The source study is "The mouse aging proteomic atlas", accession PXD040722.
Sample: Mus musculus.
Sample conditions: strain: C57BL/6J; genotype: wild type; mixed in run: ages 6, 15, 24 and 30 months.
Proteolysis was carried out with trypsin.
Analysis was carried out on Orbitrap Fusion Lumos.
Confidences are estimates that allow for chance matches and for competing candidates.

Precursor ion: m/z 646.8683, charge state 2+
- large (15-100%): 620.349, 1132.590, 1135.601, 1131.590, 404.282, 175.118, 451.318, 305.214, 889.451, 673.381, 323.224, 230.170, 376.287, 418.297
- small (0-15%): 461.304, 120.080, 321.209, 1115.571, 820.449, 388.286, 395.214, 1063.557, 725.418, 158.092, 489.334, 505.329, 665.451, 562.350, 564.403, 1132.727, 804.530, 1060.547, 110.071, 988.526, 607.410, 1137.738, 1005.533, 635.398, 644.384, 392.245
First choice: (+304.21)-VGPDFQGLR
Chance of being right: 99%
Other candidates: n/a
Modifications: a TMTpro tag on the N-terminus | Calculated monoisotopic mass: 1291.7209 Da | Mass error: +0.9 ppm | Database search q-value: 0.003 | Source protein: Protein-glucosylgalactosylhydroxylysine glucosidase (Pgghg, Q8BP56) | Protein positions: 148-156 | Residues the ladder does not order: P3-D4, Q6-G7
Marked peaks: y5 620.349, b1 404.282, y1 175.118, intact tag 305.214, y8 889.451, b4 673.381, a1 376.287, b2 461.304, immonium F 120.080, b5 820.449, y1-NH3 158.092, b7 1005.533